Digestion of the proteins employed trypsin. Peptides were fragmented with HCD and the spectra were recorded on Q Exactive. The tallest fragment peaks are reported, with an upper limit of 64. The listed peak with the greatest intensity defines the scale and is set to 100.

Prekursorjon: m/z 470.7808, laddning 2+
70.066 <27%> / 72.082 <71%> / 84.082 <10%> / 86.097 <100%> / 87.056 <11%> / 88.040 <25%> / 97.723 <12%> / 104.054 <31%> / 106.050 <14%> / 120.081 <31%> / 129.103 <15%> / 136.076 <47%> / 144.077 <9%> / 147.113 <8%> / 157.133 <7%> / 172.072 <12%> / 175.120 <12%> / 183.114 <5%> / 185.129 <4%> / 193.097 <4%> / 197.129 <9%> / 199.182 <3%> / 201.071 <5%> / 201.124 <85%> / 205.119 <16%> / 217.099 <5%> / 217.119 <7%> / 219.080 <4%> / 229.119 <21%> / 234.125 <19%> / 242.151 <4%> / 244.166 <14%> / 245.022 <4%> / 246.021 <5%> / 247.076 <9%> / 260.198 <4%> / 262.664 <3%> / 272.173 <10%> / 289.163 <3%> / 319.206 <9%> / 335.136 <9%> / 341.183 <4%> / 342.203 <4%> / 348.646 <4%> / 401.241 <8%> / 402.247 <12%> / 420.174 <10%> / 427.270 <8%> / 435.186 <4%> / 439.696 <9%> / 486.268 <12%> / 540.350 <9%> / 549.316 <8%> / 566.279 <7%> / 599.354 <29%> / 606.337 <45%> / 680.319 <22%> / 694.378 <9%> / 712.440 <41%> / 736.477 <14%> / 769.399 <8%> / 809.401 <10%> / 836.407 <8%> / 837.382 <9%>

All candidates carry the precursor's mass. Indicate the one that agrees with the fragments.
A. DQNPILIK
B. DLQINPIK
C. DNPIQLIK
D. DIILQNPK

D: DIILQNPK. Matched b and y ions per candidate: 2 for A, 4 for B, 2 for C and 7 for D.

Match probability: 0.98
Marked peaks: 147.113 y1 | 244.166 y2 | 486.268 y4 | 599.354 y5 | 712.440 y6 | 229.119 b2 | 342.203 b3 | 129.103 y1-18 | 341.183 y3-17 | 88.040 a1 | 201.124 a2 | 70.066 immonium P | 84.082 immonium K-17 | 86.097 immonium L/I | 87.056 immonium N